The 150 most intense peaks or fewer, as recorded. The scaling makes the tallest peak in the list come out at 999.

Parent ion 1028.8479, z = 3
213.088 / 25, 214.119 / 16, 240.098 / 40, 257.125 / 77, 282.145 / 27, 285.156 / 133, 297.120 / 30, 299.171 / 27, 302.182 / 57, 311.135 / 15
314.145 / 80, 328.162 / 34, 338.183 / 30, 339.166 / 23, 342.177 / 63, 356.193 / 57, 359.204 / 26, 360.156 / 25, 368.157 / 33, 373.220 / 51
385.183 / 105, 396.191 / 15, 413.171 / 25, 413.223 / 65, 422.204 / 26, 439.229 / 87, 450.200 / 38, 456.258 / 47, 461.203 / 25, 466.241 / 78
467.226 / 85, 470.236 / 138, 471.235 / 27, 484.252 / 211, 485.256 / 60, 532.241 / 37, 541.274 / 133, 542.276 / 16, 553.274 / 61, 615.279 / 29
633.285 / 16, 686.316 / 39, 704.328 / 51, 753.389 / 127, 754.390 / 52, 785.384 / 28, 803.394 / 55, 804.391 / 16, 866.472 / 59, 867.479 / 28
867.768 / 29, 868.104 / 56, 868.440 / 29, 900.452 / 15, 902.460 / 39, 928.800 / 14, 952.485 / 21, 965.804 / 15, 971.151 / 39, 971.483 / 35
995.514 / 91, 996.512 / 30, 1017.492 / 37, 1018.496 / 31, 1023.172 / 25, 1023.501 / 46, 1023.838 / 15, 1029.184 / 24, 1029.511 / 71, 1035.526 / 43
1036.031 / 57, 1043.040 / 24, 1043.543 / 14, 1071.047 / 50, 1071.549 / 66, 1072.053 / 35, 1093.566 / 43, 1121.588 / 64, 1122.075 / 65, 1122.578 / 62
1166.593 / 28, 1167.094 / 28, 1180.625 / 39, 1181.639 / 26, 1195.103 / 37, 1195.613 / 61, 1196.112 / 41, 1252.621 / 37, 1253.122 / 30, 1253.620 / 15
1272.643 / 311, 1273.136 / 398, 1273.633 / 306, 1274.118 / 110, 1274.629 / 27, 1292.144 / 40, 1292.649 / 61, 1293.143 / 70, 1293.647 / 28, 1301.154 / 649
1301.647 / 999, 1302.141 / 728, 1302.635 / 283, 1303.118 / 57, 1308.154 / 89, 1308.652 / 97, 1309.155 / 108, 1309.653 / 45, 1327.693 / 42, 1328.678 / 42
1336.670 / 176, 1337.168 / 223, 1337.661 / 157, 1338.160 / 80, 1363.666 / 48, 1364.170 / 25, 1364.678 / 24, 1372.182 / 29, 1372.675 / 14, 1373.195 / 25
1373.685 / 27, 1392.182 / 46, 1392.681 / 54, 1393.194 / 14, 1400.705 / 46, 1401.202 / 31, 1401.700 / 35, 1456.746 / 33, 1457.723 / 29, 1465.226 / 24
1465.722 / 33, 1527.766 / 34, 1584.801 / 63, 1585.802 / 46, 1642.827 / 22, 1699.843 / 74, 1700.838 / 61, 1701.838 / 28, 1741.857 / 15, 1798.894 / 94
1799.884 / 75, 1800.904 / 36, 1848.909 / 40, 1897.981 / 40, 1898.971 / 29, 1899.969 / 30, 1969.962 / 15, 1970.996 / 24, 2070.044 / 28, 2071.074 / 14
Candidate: VGQQAPDFTATAVVDQEFK[Carbamidomethyl]EISLSQYR (90%)
Modified residues: carbamidomethylation on K19 | Formula: C136H210N36O46 | Calculated monoisotopic mass: 3083.5200 Da | Matched intensity: 61% | Bond coverage: 20 of 26 | Observed mass: 3083.522 Da
Fragment matches:
ion	m/z
y22++ iso1	1301.647
y22++ iso2	1302.141
y22++	1301.154
y22++ iso3	1302.635
y23++ iso1	1337.168
b5	484.252
y23++	1336.670
y23++ iso2	1337.661
b3	285.156
y6	753.389
int(GQQA)	385.183
y14	1798.894
y8	995.514
b5-NH3	467.226
int(GQQ)	314.145
y23++ iso3	1338.160
y3	466.241
int(QQ)	257.125
y14 iso1	1799.884
y13	1699.843
y22-H2O++ iso2	1293.143
y18++ iso1	1071.549
y12	1584.801
y20++ iso1	1195.613
y4	553.274
y22-H2O++ iso1	1292.649
y13 iso1	1700.838
b5 iso1	485.256
y7	866.472
y17++ iso1	1036.031
y24-NH3++ iso1	1392.681
y6 iso1	754.390
y18++	1071.047
a5	456.258
y12 iso1	1585.802
y24-NH3++	1392.182
prec-NH3+++ iso1	1023.501
y24++	1400.705
y17++	1035.526
y10	1327.693
y20++ iso2	1196.112
y15	1897.981
y22-H2O++	1292.144
y9	1180.625
y20++	1195.103
int(PDFTA)	532.241
y21++	1252.621
y18++ iso2	1072.053
y24++ iso2	1401.700
int(QQA)	328.162
y11	1456.746
y24++ iso1	1401.202
y2	338.183
y8 iso1	996.512
y21++ iso1	1253.122
y15 iso2	1899.969
y15 iso1	1898.971
y22-H2O++ iso3	1293.647
y17	2070.044
y7 iso1	867.479
y13 iso2	1701.838
int(PD)	213.088
int(PDF)	360.156
prec-NH3+++	1023.172
int(PDFT)	461.203
int(PDFTAT)	633.285
b4-NH3	396.191
prec-NH3+++ iso2	1023.838
y21++ iso2	1253.620
y24-NH3++ iso2	1393.194

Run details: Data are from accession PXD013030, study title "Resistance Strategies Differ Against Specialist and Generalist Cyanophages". Proteolysis was carried out with trypsin. Recorded with HCD fragmentation (instrument: Q Exactive).